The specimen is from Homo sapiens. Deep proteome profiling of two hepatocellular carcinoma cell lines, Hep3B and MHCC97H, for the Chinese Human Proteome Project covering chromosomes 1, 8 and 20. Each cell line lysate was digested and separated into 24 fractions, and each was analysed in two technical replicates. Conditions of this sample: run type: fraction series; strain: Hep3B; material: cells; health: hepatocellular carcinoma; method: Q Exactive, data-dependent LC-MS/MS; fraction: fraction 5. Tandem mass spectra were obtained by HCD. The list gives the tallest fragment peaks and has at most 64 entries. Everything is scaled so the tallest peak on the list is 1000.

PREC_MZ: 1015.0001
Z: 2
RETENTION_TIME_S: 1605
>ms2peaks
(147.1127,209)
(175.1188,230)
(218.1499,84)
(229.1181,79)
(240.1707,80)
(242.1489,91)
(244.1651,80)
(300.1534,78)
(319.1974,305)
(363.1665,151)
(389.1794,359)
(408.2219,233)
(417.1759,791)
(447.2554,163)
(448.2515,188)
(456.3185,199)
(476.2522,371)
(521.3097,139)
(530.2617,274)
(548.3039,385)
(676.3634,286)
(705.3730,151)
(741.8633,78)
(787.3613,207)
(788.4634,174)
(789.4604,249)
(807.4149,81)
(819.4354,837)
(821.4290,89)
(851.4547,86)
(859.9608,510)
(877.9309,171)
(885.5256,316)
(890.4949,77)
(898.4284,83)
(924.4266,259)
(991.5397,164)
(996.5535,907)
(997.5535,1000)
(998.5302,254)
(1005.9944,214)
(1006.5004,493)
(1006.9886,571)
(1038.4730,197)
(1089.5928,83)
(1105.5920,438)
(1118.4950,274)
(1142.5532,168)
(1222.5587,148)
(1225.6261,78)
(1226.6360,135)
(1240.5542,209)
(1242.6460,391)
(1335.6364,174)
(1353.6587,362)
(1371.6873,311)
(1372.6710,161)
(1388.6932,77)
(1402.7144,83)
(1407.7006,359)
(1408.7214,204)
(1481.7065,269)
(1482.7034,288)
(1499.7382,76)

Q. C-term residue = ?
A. It is lysine (K).

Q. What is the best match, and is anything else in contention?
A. (-17.03)-QSAFLQEHNTTLQTQTAK
Confidence: secure, 99%
Also possible: -

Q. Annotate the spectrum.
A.
417.1759 b4
1006.5004 prec-NH3++
1105.5920 y10
1242.6460 y11
548.3039 y5
1353.6587 b12
389.1794 a4
1371.6873 y12
319.1974 y3
1482.7034 y13-NH3
676.3634 y6
530.2617 b5
1481.7065 b13
924.4266 b8
1005.9944 prec-H2O++
1240.5542 b11
147.1127 y1
787.3613 b7
1038.4730 b9
1335.6364 b12-H2O
991.5397 y9
447.2554 y4
1222.5587 b11-H2O
242.1489 int(LQ)
218.1499 y2
1225.6261 y11-NH3
741.8633 y13-NH3++
890.4949 y8
1499.7382 y13

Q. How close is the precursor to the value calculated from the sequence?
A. The expected m/z is 1015.0029, making the error -2.8 ppm.